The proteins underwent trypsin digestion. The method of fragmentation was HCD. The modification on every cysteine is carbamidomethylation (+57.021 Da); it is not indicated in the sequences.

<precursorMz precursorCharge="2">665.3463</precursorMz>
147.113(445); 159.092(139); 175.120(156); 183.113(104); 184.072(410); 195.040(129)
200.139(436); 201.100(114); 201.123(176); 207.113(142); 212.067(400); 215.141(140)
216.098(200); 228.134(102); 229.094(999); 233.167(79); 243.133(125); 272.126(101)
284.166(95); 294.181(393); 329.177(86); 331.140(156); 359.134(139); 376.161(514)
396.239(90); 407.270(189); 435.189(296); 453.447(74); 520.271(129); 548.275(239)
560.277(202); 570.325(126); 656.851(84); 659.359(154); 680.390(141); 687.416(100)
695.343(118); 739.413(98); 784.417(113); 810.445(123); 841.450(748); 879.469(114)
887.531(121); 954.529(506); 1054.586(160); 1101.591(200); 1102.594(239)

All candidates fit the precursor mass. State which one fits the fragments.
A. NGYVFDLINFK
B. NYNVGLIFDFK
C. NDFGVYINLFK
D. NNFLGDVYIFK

Candidate D, NNFLGDVYIFK.

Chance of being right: 99%
Fragment assignments: 147.113: y1, 201.100: a2, 212.067: b2-NH3, 229.094: b2, 272.126: GDV internal, 294.181: y2, 359.134: b3-NH3, 376.161: b3, 407.270: y3, 435.189: GDVY internal, 570.325: y4, 784.417: y6, 841.450: y7, 954.529: y8, 1101.591: y9, 1102.594: y9 isotope